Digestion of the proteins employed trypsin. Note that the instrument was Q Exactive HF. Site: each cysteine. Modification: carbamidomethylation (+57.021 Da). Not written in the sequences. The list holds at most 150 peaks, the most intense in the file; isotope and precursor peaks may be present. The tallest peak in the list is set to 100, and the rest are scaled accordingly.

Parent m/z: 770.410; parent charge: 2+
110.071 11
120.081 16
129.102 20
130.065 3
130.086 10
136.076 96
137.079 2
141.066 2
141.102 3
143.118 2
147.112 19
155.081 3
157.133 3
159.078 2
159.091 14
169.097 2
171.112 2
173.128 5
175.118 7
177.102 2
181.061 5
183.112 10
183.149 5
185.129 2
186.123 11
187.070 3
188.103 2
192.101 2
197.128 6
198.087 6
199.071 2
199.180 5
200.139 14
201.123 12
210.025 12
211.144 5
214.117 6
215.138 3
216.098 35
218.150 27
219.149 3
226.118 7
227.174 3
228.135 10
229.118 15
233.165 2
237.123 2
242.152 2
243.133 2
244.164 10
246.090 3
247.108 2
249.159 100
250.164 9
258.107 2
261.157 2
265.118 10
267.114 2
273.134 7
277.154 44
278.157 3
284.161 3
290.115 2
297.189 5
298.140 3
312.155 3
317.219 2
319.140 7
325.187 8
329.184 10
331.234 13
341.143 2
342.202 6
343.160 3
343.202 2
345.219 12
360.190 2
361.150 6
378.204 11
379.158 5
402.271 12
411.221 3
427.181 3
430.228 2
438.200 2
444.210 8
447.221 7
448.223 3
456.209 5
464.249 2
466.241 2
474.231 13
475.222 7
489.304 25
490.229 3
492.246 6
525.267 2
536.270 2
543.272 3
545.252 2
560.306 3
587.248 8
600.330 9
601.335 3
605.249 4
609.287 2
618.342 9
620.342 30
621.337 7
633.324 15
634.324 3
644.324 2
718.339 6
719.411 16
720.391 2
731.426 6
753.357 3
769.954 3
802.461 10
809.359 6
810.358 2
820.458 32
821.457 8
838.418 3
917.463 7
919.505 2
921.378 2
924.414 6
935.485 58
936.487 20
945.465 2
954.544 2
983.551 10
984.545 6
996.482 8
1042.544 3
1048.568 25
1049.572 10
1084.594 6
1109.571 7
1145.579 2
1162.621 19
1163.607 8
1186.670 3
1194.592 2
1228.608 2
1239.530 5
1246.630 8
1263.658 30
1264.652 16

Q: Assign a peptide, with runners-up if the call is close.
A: LYTNLDTVMSAIAK (99%)

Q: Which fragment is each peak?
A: 249.16 a2, 136.08 immonium Y, 935.49 y9, 277.15 b2, 216.10 internal TN, 820.46 y8, 620.34 y6, 1263.66 y12, 218.15 y2, 1048.57 y10, 489.30 y5, 129.10 y1-H2O, 936.49 y9 iso1, 147.11 y1, 1162.62 y11, 1264.65 y12 iso1, 719.41 y7, 229.12 internal LD, 200.14 y2-H2O, 474.23 b4-H2O, 331.23 y3, 402.27 y4, 201.12 y2-NH3, 378.20 b3, 130.09 y1-NH3, 265.12 internal YT, 329.18 internal TNL, 1049.57 y10 iso1, 228.14 internal NL, 250.16 a2 iso1, 1246.63 y12-NH3, 821.46 y8 iso1, 444.21 internal TNLD, 475.22 b4-NH3, 198.09 internal TN-H2O, 361.15 internal YTN-H2O, 492.25 b4, 379.16 internal YTN, 157.13 internal AI-CO, 278.16 b2 iso1, 343.16 internal NLD, 464.25 a4, 185.13 internal AI, 137.08 immonium Y iso1, 237.12 internal YT-CO, 141.07 internal SA-H2O, 188.10 internal TN-CO, 360.19 b3-H2O, 1145.58 y11-NH3, 290.12 internal MSA, 159.08 internal SA, 247.11 internal YT-H2O

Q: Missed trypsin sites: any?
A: Missed sites: 0.

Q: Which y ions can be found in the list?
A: y1, y2, y3, y4, y5, y6, y7, y8, y9, y10, y11 and y12.

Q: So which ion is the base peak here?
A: The ion a2 gives the peak at m/z 249.159; it corresponds to the first 2 residues (LY), charge 1+, minus CO.

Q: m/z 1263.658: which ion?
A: m/z 1263.658, ion y12, the last 12 residues (TNLDTVMSAIAK), charge 1+.